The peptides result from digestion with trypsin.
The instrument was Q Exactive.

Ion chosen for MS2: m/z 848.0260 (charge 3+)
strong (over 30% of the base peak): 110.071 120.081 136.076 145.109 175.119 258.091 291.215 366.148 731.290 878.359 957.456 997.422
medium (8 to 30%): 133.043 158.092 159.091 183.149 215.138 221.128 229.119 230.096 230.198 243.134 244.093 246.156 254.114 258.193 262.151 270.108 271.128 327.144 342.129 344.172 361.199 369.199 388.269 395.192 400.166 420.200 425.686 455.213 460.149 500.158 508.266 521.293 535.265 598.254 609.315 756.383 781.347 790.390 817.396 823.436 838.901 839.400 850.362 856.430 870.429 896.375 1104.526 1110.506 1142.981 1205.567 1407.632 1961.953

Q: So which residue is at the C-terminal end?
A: R = arginine.

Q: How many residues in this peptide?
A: The peptide has 19 residues.

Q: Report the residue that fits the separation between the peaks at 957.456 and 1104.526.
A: The spacing comes out at 147.070. That corresponds to phenylalanine (F), residue mass 147.068.

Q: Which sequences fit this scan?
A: (+144.10)-SHSC(+57.02)DFPC(+57.02)SDTFSNFTFWR
Confidence: 99%

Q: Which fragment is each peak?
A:
ion	m/z
immonium H	110.071
immonium F	120.081
immonium C(cam)	133.043
intact tag	145.109
y1-NH3	158.092
immonium W	159.091
y1	175.119
int PC(+57.02)-CO	230.096
int PC(+57.02)	258.091
y2-NH3	344.172
y2	361.199
b5(2+)	366.148
b2	369.199
int PC(+57.02)SD	460.149
int HSC(+57.02)D	500.158
y3	508.266
b4-H2O	598.254
y4	609.315
b5	731.290
y5	756.383
a6	850.362
y6	870.429
b6	878.359
y7	957.456
y8	1104.526
y9	1205.567
y11	1407.632

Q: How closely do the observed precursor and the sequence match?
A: Compared with the calculated m/z (848.0273), the error amounts to -1.5 ppm.

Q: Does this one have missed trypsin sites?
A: There are none.